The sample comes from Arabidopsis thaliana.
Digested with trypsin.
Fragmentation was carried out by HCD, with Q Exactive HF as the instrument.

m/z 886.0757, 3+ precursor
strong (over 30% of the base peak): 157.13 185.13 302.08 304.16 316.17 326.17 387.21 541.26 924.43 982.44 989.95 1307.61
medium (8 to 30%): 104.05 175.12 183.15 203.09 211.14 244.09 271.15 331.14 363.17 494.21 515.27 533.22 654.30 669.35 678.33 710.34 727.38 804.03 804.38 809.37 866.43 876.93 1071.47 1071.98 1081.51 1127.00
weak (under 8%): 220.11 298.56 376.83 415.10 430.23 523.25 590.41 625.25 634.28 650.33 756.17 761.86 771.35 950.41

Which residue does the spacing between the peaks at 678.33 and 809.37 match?
The gap comes to 131.04. The residue that fits is methionine (M), residue mass 131.04.

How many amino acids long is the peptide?
Length: 23 residues.

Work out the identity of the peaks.
y1 +R at 175.12, y2 +E at 304.16, y4 +ND at 533.22, y5 +T at 634.28, y6 +H at 771.35, y8 +PN at 982.44, y9 +V at 1081.51, y9(2+) at 541.26, y11 +PE at 1307.61, y11(2+) at 654.30, y13(2+) +SQ at 761.86, y16(2+) +PLD at 924.43, y17(2+) +M at 989.95, y18(2+) +Y at 1071.47, b2 +AI at 185.13, b3 +M at 316.17, b4 +A at 387.21, b5 +Q at 515.27, b6 +Y at 678.33, b7 +M at 809.37, y19-NH3(2+) at 1127.00, a2 at 157.13, int PL-CO at 183.15, int MA at 203.09, int PL at 211.14, int PLD at 326.17, int MAQ at 331.14, int AQY at 363.17, int MAQY at 494.21, M immonium at 104.05

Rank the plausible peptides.
AIMAQYMPLDSQPEVPNHTNDER, 0.99

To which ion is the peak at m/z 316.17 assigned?
mz=316.17; ion=b3; description=the first 3 residues (AIM), charge 1+